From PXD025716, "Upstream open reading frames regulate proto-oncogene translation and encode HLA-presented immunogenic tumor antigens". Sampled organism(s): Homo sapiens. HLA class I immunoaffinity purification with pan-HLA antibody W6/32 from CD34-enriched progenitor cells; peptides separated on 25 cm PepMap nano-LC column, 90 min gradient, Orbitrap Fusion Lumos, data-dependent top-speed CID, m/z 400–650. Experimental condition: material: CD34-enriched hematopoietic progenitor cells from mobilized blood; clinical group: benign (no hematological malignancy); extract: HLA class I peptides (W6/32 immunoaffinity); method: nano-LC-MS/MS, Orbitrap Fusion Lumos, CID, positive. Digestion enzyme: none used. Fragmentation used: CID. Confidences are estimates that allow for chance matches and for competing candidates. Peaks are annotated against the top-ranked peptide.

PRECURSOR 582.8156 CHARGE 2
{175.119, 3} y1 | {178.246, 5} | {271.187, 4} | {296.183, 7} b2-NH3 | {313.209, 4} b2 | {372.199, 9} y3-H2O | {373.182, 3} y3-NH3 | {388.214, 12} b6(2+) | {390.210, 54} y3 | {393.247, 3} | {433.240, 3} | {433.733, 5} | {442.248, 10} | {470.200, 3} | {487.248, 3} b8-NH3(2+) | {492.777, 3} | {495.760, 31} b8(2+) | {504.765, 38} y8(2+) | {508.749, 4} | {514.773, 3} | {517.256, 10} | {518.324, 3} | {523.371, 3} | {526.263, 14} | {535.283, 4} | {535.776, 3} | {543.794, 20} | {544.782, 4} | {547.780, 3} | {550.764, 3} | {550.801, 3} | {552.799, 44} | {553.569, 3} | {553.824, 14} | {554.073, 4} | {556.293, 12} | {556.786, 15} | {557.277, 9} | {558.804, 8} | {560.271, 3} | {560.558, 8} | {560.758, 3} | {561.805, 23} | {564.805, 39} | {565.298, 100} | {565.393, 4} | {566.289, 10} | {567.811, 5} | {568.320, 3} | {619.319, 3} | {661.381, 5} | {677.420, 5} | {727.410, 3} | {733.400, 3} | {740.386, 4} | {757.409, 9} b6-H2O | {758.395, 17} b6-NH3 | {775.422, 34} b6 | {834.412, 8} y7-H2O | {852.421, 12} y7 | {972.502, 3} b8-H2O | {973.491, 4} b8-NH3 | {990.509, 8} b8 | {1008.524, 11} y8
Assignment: RRFISDQSR, 99%
Modified residues: none
Elemental formula: C48H81N19O15
Theoretical neutral mass: 1163.6160 Da
Precursor error: +0.6 ppm
Intensity explained: 38%
Bonds covered: 4 of 8
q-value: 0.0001
Species: Homo sapiens
Measured neutral mass: 1163.617 Da
Order taken from the database: F3-D6, Q7-S8